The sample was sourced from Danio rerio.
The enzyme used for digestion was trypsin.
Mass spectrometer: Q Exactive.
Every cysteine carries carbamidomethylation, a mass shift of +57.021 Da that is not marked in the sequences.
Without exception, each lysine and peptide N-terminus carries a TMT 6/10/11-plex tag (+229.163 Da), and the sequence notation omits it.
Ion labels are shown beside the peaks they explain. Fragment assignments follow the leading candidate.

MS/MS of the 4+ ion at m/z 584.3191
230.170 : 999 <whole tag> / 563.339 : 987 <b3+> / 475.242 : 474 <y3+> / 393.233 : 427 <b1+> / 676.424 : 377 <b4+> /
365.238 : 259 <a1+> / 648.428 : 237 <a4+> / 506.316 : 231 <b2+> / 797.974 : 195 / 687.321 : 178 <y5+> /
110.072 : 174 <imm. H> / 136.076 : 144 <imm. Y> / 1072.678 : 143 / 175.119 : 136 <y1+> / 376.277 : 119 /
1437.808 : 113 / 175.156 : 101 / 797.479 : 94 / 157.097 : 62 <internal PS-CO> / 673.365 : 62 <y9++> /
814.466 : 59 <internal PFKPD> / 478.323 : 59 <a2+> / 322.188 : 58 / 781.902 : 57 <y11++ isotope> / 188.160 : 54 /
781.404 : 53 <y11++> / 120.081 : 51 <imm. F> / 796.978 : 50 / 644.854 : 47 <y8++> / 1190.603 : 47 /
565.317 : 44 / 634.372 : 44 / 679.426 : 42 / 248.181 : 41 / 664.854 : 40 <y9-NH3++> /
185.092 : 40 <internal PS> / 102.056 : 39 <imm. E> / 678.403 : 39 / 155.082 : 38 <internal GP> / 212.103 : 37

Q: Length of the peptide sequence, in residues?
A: It contains 16 residues.

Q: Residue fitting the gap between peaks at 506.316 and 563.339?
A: gap=57.023; residue=glycine (G); residue mass=57.021

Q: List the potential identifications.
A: YLGLPSEGPFKPDHYR
Match probability: 99%
Competing matches: none

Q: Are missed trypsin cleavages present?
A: Zero missed sites.

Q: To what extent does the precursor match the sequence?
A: That is an error of -4.3 ppm, since the calculated m/z is 584.3216.

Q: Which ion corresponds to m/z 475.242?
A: The identity of the m/z 475.242 peak is y3+: the last 3 residues (HYR), charge 1+.